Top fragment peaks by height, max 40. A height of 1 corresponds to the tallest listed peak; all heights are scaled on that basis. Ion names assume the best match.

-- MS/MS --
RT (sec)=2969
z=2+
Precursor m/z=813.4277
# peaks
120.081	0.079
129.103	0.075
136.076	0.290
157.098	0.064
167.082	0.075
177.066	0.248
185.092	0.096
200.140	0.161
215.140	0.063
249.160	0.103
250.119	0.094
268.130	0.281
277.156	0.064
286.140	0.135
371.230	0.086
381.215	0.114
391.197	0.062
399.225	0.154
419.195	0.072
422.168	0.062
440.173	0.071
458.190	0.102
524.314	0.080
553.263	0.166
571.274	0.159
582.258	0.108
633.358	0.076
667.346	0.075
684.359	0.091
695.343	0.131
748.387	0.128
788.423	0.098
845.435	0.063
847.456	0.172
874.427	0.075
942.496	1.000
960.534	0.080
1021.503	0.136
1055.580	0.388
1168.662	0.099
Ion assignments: y1-H2O at 129.10; immonium Y at 136.08; int(PS-CO) at 157.10; int(PS-H2O) at 167.08; int(PS) at 185.09; int(TI) at 215.14; int(PST-H2O) at 268.13; int(PST) at 286.14; int(PSTI) at 399.23; int(PGTY) at 419.20; b5 at 458.19; y4 at 524.31; b6-H2O at 553.26; b6 at 571.27; int(PGTYY) at 582.26; b7 at 684.36; int(PGTYYL) at 695.34; y6 at 788.42; y7 at 845.44; y8 at 942.50; y9 at 1055.58; y10 at 1168.66
Possible peptides:
#1 GDPSTILPGTYYLTK | 90%
PTMs: none | Chemical formula: C75H116N16O24 | Monoisotopic mass: 1624.8348 Da | Intensity explained: 67% | Backbone bonds with an ion: 6 of 14 | Organism: Gibberella zeae
Likely interfering peptide: YLYSSDGGEGVDAYIVDTGTNIK [z=3] - b2 at 277.16; y6 at 633.36; y7 at 748.39; y8 at 847.46; y9 at 960.53

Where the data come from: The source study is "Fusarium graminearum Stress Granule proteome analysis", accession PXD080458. Sample source (organism): Fusarium graminearum. Sample details: extract: stress granule-enriched fraction. Proteins were cut into peptides with trypsin. The experiment used Q Exactive as its mass spectrometer.